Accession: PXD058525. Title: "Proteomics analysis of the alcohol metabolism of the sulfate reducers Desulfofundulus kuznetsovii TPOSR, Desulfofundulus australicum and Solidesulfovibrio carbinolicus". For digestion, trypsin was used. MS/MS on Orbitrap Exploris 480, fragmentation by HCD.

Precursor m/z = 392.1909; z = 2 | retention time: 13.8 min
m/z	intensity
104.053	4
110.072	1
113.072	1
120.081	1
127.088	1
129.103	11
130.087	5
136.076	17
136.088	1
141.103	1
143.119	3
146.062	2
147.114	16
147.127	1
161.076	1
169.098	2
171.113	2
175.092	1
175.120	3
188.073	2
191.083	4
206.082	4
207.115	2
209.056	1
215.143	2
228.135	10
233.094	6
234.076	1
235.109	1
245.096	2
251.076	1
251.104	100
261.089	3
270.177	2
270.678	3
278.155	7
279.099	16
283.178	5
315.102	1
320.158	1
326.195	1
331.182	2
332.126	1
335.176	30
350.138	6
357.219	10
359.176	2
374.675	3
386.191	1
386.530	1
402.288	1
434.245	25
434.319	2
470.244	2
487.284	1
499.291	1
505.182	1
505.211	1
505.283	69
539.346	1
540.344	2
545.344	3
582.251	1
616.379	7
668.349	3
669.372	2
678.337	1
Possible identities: {"DYAVGMK": "99%"}
Elemental formula: C34H54N8O11S; Intensity explained: 77%; Bond coverage: 6 of 6; Neutral mass: 782.367 Da; Residues the ladder does not order: none
Identified fragments:
104.053  imm. M
129.103  y1-H2O
130.087  y1-NH3
136.076  imm. Y
143.119  int(AV-CO)
147.114  y1
171.113  int(AV)
207.115  int(YA-CO)
228.135  int(AVG)
235.109  int(YA)
251.104  a2
261.089  b2-H2O
278.155  y2
279.099  b2
332.126  b3-H2O
335.176  y3
350.138  b3
359.176  int(AVGM)
434.245  y4
505.283  y5
668.349  y6